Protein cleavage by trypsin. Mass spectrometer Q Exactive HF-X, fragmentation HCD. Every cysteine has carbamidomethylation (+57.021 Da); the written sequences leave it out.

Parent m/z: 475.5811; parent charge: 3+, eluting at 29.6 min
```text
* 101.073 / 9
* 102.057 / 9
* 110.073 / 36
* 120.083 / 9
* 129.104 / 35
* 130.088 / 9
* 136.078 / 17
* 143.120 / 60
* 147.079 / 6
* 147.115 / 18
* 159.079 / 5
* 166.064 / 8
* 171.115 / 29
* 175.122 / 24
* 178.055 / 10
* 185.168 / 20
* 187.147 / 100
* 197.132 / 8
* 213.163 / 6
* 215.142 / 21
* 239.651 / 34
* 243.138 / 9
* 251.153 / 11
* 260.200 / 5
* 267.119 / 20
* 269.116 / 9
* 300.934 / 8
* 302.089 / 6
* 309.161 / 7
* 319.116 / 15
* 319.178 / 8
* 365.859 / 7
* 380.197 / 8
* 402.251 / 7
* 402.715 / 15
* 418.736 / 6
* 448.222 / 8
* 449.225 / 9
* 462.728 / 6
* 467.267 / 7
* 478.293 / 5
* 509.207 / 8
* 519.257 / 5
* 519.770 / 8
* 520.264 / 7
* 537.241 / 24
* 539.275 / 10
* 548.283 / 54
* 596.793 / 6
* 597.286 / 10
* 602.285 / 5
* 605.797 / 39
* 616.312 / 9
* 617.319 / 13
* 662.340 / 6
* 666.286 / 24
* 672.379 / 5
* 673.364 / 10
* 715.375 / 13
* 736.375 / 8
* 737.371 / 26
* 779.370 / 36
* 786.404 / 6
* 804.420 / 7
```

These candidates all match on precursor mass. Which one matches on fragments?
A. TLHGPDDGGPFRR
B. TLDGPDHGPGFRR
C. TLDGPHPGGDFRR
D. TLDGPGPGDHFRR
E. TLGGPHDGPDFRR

The answer is C.

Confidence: near certain, 99%
Interpreted peaks: 187.15 a2+ | 548.28 y10++ | 605.80 y11++ | 110.07 immonium H | 239.65 y3++ | 175.12 y1+ | 215.14 b2+ | 402.72 y7++ | 539.28 y10-H2O++ | 597.29 y11-NH3++ | 120.08 immonium F | 197.13 b2-H2O+ | 519.77 y9++ | 365.86 y10+++ | 804.42 y7+ | 786.40 y7-H2O+ | 596.79 y11-H2O++ | 462.73 y8-NH3++ | 662.34 y12++ | 478.29 y3+